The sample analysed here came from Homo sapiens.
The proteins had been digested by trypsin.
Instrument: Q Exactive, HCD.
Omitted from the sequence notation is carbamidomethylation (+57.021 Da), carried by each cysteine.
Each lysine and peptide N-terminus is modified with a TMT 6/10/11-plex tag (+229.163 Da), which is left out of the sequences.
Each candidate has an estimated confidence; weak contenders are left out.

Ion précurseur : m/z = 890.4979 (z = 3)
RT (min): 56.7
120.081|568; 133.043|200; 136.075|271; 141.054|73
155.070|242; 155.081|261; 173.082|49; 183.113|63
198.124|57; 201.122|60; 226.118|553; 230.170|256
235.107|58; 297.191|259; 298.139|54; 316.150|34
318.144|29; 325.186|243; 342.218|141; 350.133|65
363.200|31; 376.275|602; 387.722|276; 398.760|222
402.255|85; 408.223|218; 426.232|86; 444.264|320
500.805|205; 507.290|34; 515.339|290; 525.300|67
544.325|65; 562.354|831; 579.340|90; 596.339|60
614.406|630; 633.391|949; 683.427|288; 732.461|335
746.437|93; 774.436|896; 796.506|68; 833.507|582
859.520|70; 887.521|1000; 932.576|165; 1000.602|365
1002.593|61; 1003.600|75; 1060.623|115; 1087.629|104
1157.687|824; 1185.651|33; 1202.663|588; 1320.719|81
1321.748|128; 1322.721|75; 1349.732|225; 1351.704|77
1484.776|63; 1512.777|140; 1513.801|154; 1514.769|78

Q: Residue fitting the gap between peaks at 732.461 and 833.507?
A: A gap of 101.046 fits threonine (T), residue mass 101.048.

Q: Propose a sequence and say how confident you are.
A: ATLVCLISDFYPGAVTVAWK
Chance of being right: 99%

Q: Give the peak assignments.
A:
| m/z | ion |
|---|---|
| 120.081 | imm(F) |
| 133.043 | imm(C(cam)) |
| 136.075 | imm(Y) |
| 155.081 | int. PG |
| 183.113 | int. IS-H2O |
| 201.122 | int. IS |
| 226.118 | int. PGA |
| 230.170 | whole tag |
| 298.139 | int. ISD-H2O |
| 316.150 | int. ISD |
| 318.144 | int. YPG |
| 325.186 | int. PGAV |
| 350.133 | int. SDF |
| 376.275 | y1 |
| 402.255 | b2 |
| 426.232 | int. PGAVT |
| 515.339 | b3 |
| 525.300 | int. PGAVTV |
| 562.354 | y2 |
| 614.406 | b4 |
| 633.391 | y3 |
| 732.461 | y4 |
| 746.437 | a5 |
| 774.436 | b5 |
| 833.507 | y5 |
| 859.520 | a6 |
| 887.521 | b6 |
| 932.576 | y6 |
| 1000.602 | b7 |
| 1060.623 | y8 |
| 1087.629 | b8 |
| 1157.687 | y9 |
| 1202.663 | b9 |
| 1349.732 | b10 |